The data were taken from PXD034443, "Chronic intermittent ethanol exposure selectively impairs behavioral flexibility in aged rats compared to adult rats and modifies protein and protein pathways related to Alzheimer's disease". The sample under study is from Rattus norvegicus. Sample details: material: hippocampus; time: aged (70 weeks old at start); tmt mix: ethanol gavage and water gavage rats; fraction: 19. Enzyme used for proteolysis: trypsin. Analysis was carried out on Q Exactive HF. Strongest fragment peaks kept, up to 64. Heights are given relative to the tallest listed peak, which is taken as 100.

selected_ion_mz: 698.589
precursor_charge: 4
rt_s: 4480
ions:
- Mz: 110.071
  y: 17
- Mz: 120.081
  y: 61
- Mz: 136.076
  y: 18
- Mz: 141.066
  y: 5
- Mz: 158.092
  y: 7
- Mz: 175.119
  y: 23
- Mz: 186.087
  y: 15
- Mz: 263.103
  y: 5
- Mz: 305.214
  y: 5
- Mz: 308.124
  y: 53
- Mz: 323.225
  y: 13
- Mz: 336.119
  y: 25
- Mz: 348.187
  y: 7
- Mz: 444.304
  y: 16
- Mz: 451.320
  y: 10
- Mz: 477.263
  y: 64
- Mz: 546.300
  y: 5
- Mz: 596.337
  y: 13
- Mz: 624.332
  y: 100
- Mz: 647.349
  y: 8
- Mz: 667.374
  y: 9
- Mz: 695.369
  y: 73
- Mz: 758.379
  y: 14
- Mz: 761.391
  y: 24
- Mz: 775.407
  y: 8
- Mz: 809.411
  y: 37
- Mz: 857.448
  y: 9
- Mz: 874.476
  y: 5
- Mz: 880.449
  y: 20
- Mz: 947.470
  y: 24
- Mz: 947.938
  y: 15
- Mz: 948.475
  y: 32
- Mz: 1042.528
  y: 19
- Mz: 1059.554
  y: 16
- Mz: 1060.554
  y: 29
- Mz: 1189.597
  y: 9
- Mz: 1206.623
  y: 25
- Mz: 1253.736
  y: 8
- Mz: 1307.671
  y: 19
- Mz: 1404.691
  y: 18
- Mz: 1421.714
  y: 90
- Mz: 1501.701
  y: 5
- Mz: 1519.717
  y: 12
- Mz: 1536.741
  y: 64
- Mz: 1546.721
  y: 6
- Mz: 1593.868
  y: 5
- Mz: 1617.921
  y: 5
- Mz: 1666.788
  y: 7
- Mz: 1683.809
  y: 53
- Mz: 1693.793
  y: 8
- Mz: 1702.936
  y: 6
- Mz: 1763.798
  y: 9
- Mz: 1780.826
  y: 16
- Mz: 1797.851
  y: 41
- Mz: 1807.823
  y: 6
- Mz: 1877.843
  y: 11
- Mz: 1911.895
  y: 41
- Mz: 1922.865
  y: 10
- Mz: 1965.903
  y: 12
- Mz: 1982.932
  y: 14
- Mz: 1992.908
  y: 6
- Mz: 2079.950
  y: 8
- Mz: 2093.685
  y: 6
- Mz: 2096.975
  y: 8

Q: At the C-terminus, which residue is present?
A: Residue: arginine (R).

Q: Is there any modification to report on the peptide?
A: Yes (a TMTpro tag on the N-terminus).

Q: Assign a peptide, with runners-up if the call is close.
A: (tmtpro)-GDFANANNFDNTFGQVSEDLRR (confidence 99%)

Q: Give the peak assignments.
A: 175.119: y1, 444.304: y3, 775.407: y6, 874.476: y7, 1059.554: y9, 1206.623: y10, 1307.671: y11, 1421.714: y12, 1536.741: y13, 1683.809: y14, 1797.851: y15, 1911.895: y16, 1982.932: y17, 2096.975: y18, 477.263: b2, 624.332: b3, 695.369: b4, 809.411: b5, 880.449: b6, 158.092: y1-NH3, 758.379: y6-NH3, 857.448: y7-NH3, 1042.528: y9-NH3, 1189.597: y10-NH3, 1404.691: y12-NH3, 1519.717: y13-NH3, 1666.788: y14-NH3, 1780.826: y15-NH3, 947.938: y16-NH3++, 1965.903: y17-NH3, 2079.950: y18-NH3, 596.337: a3, 667.374: a4, 186.087: AN internal, 263.103: DF internal, 120.081: imm. F, 305.214: cleaved tag

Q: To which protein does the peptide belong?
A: Fibrinogen alpha chain (Fga, P06399), residues 116 to 137.

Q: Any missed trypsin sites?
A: 1, namely after R21.

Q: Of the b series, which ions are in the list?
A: b2, b3, b4, b5 and b6.

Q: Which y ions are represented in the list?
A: y1, y3, y6, y7, y9, y10, y11, y12, y13, y14, y15, y16, y17 and y18.